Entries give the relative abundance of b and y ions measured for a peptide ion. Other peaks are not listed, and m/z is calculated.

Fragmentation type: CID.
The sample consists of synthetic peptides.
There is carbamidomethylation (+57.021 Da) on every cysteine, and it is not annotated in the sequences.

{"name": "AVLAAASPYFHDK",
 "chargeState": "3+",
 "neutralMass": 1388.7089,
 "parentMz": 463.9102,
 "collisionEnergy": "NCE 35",
 "mass_to_charge": [147.1128,171.1128,200.1030,262.1397,273.6372,284.1969,355.1689,355.2340,399.1987,403.6952,426.2711,447.2112,482.7298,497.3082,518.2484,546.2671,553.7669,564.7955,584.3402,610.3090,622.3090,659.8431,681.3930,709.3304,806.3832,844.4564,893.4152,964.4523,1035.4894,1106.5265],
 "ab": [1,8,1,1,1,3,2,2,1,1,1,2,2,1,11,1,13,1,1,100,1,1,1,1,1,1,1,1,1,1],
 "label": ["y1","b2","y3^2","y2","y4^2","b3","y5^2","b4","y3","y6^2","b5","y7^2","y8^2","b6","y9^2","y4","y10^2","b11^2","b7","y11^2","b12^2","y12^2","b8","y5","y6","b9","y7","y8","y9","y10"]}

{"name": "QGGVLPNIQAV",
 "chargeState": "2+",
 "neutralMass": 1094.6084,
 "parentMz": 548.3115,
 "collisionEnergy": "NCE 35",
 "mass_to_charge": [186.0873,189.1234,243.1088,317.1819,342.1772,430.2660,455.2613,552.3140,641.3617,666.3569,754.4457,779.4410,853.5142,907.4996,910.5356,978.5367],
 "ab": [1,6,2,10,8,3,74,1,100,5,11,19,1,20,1,8],
 "label": ["b2","y2","b3","y3","b4","y4","b5","b6","y6","b7","y7","b8","y8","b9","y9","b10"]}

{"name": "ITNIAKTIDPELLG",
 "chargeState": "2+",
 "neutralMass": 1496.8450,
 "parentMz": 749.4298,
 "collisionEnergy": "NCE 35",
 "mass_to_charge": [215.1390,302.2074,329.1819,428.2686,431.2500,442.2660,493.2819,513.3031,528.3028,534.3084,585.3425,598.8297,641.3981,642.3639,643.3297,655.3718,692.8878,711.9138,742.4457,756.4138,855.5298,857.4615,970.5568,985.5565,1056.5935,1067.6095,1169.6776,1196.6521,1283.7206,1309.7362,1384.7682],
 "ab": [1,1,2,1,1,4,1,4,25,1,1,11,15,5,18,76,2,100,1,1,24,7,24,5,8,1,1,5,1,8,1],
 "label": ["b2","y3","b3","b8^2","y4","b4","y9^2","b5","y5","b10^2","y11^2","b11^2","b6","y12^2","y6","b12^2","y13^2","b13^2","b7","y7","b8","y8","b9","y9","y10","b10","y11","b11","y12","b12","y13"]}

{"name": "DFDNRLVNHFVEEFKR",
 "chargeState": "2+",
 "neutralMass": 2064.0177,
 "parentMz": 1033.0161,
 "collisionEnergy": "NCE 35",
 "mass_to_charge": [303.2139,378.1296,450.2823,492.1725,546.2853,556.2676,579.3250,603.3067,629.8018,648.2736,679.3360,708.3675,709.3830,743.8573,761.3577,787.4335,807.4359,808.3786,844.4550,860.4261,881.9128,901.9684,945.9603,954.5043,974.4690,975.5027,1091.5632,1111.5280,1205.6062,1258.5963,1304.6746,1357.6648,1417.7587,1486.7074,1573.8597,1615.7500,1762.8184,1890.9133],
 "ab": [1,1,3,1,1,1,6,1,1,2,1,1,1,1,1,1,1,2,100,1,1,4,2,4,2,68,4,2,3,1,2,1,4,5,1,3,1,9],
 "label": ["y2","b3","y3","b4","y8^2","b9^2","y4","y9^2","b10^2","b5","b11^2","y5","y11^2","b12^2","b6","y12^2","y6","b13^2","y13^2","b7","b14^2","y14^2","b15^2","y7","b8","y15^2","y8","b9","y9","b10","y10","b11","y11","b12","y12","b13","b14","b15"]}

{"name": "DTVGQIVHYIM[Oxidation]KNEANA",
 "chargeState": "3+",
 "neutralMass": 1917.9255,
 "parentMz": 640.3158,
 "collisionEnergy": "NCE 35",
 "mass_to_charge": [204.0979,217.0819,275.1350,316.1503,323.6614,373.1718,397.1791,404.1776,425.7245,453.7211,501.2303,507.2562,518.2205,535.2527,563.7982,603.7822,614.3144,646.3155,653.3165,701.3634,709.8585,713.3828,758.3848,773.8878,802.3985,822.9061,850.4418,851.9327,858.4247,902.4565,915.4462,1013.5051,1069.4983,1126.5891,1206.5571,1273.6245,1305.6256,1401.7195],
 "ab": [4,6,1,5,1,3,1,2,1,2,4,3,3,2,12,10,9,2,11,9,8,6,13,7,85,24,12,35,90,1,100,4,1,2,1,2,1,1],
 "label": ["y2","b2","y3","b3","y6^2","b4","y7^2","y4","b8^2","y8^2","b5","b9^2","y5","y9^2","b10^2","y10^2","b6","y6","y11^2","b12^2","y12^2","b7","b13^2","y13^2","y14^2","b14^2","b8","y15^2","b15^2","y16^2","b16^2","b9","y9","b10","y10","b11","y11","b12"]}

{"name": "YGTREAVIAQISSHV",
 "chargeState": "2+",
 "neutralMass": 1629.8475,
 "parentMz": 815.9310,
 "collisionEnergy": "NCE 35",
 "mass_to_charge": [255.1452,322.1397,342.1772,371.1981,389.1981,429.2092,445.7402,478.2408,481.2587,542.2933,545.2880,577.3142,601.8300,607.2834,645.3461,655.3647,670.3519,678.3206,705.8886,734.3994,741.3890,757.3915,777.3890,854.4730,890.4730,953.5414,961.5101,1024.5786,1089.5687,1153.6212,1202.6528,1289.6848,1376.7168,1513.7758],
 "ab": [14,1,9,1,1,27,3,4,8,24,18,2,7,9,7,6,18,11,4,27,54,100,39,28,74,9,45,6,60,4,82,36,58,1],
 "label": ["y2","b3","y3","y7^2","b7^2","y4","b8^2","b4","b9^2","y5","b10^2","y11^2","b11^2","b5","b12^2","y12^2","y6","b6","y13^2","y14^2","y7","b14^2","b7","y8","b8","y9","b9","y10","b10","y11","b11","b12","b13","b14"]}

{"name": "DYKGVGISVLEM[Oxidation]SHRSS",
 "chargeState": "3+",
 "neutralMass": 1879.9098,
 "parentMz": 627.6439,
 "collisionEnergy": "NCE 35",
 "mass_to_charge": [175.0951,193.0819,204.0999,279.0975,282.1448,287.1406,349.1830,360.6583,367.1976,407.1925,425.1796,460.2478,464.2140,481.7216,486.2419,516.7899,531.2559,563.2824,573.2739,574.7719,581.3112,620.3038,631.3139,659.8246,698.3448,709.3588,720.3093,733.3879,737.8696,766.8743,801.9171,820.4199,844.9249,849.3519,883.4487,888.4409,919.4883,962.4360,1032.5724,1061.5044,1148.5365,1161.6150,1318.6420],
 "ab": [1,1,1,1,1,1,7,3,1,2,2,5,6,7,6,2,7,20,11,11,5,5,1,23,3,11,12,8,100,8,37,6,2,11,2,10,5,5,1,1,2,1,1],
 "label": ["y3^2","y2","b3^2","b2","b5^2","y5^2","y3","y6^2","b7^2","b3","y7^2","b9^2","b4","y8^2","y4","b10^2","y9^2","b5","y5","y10^2","b11^2","b6","y11^2","y12^2","b13^2","y13^2","y6","b7","y14^2","b14^2","y15^2","b8","b15^2","y7","y16^2","b16^2","b9","y8","b10","y9","y10","b11","y12"]}

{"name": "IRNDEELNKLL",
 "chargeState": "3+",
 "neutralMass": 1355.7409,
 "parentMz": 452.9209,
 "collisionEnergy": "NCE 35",
 "mass_to_charge": [132.1019,187.1441,244.1656,245.1860,250.1348,270.1924,300.7076,314.6561,365.2289,373.2809,379.1774,384.2354,429.7502,435.7194,487.2637,487.3239,492.7409,499.2623,544.2852,556.7884,600.4079,613.3304,622.3357,628.3049,729.4505,757.3475,858.4931,870.4316,984.4745,1112.5695],
 "ab": [7,1,1,4,2,2,22,17,11,5,47,11,3,44,41,41,3,3,1,54,26,100,1,9,8,16,1,1,1,2],
 "label": ["y1","y3^2","y4^2","y2","b4^2","b2","y5^2","b5^2","y6^2","y3","b6^2","b3","y7^2","b7^2","y8^2","y4","b8^2","b4","y9^2","b9^2","y5","b10^2","y10^2","b5","y6","b6","y7","b7","b8","b9"]}

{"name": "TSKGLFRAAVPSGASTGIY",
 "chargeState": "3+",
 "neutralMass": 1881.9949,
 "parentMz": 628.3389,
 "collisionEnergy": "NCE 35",
 "mass_to_charge": [182.0812,189.0870,244.1474,295.1652,317.1819,352.1867,374.2034,431.2507,453.2344,466.7693,487.2875,516.3035,540.2664,564.8298,608.3458,611.3035,634.3559,636.8566,668.3250,672.3751,698.8646,715.8912,755.3570,755.4066,766.4150,790.4570,794.9257,851.4678,852.4098,861.4941,932.5312,951.4782,1031.5996,1093.5524,1128.6523,1343.7430],
 "ab": [2,1,1,1,1,1,1,1,1,1,1,9,1,1,1,1,1,1,1,6,1,4,1,1,3,1,50,100,16,1,1,1,1,1,1,1],
 "label": ["y1","b2","b5^2","y2","b3","y3","b4","b8^2","y4","b9^2","b5","b10^2","y5","b11^2","b12^2","y6","b6","b13^2","y7","b14^2","y14^2","b15^2","y8","y15^2","b16^2","b7","b17^2","b18^2","y9","b8","b9","y10","b10","y12","b11","b14"]}

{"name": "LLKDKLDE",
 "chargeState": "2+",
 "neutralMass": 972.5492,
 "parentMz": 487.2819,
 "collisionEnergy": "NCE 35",
 "mass_to_charge": [148.0604,227.1754,235.6523,263.0874,299.6998,355.2704,356.2418,374.1978,376.1714,413.7553,430.7398,470.2973,504.2664,598.3923,619.2933,711.4763,747.3883,826.5033,860.4724],
 "ab": [3,16,1,8,1,1,2,52,2,51,37,7,6,5,35,12,100,9,10],
 "label": ["y1","b2","b4^2","y2","b5^2","b3","b6^2","y6^2","y3","b7^2","y7^2","b4","y4","b5","y5","b6","y6","b7","y7"]}

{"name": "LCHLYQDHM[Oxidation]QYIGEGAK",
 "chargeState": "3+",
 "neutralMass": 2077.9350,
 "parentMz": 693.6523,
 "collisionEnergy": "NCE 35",
 "mass_to_charge": [206.0941,218.1499,231.1214,274.1220,275.1714,344.1678,369.1951,404.2140,408.1971,411.1809,433.2243,461.2354,524.2650,534.2400,574.3195,575.2715,607.7577,632.7850,671.7870,737.3828,753.3187,778.3459,809.8607,815.3868,834.8879,838.3714,865.4414,903.4174,930.4138,931.4034,966.9220,983.4327,1012.4768,1067.4728,1149.5358,1264.5626,1392.6212,1505.6300,1555.6846],
 "ab": [1,1,1,10,6,1,1,1,1,10,1,7,9,7,7,23,6,5,6,8,6,35,4,4,32,1,6,100,9,7,2,4,6,3,2,1,1,1,1],
 "label": ["b3^2","y2","y5^2","b2","y3","b5^2","y7^2","y4","b6^2","b3","y8^2","y5","b4","b8^2","y6","y10^2","b9^2","y11^2","b10^2","y7","b11^2","y13^2","b12^2","b6","y14^2","b13^2","y8","y15^2","b7","b15^2","b16^2","y16^2","y9","b8","y10","y11","y12","b11","y13"]}

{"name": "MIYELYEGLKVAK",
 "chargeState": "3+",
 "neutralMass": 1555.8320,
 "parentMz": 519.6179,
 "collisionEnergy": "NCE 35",
 "mass_to_charge": [147.1128,159.1128,218.1499,223.1603,245.1318,308.2130,317.2183,372.7343,408.1952,445.3133,454.2660,510.8080,537.2377,558.3973,575.3293,615.4188,620.8177,650.3218,656.8610,705.8705,713.4030,744.4614,813.3851,907.5247,942.4277,1020.6088,1112.5332],
 "ab": [1,1,1,1,6,1,1,1,1,1,2,4,1,1,5,1,1,1,100,1,18,1,1,1,1,1,1],
 "label": ["y1","y3^2","y2","y4^2","b2","y6^2","y3","y7^2","b3","y4","y8^2","y9^2","b4","y5","y10^2","y6","b10^2","b5","y11^2","b12^2","y12^2","y7","b6","y8","b7","y9","b9"]}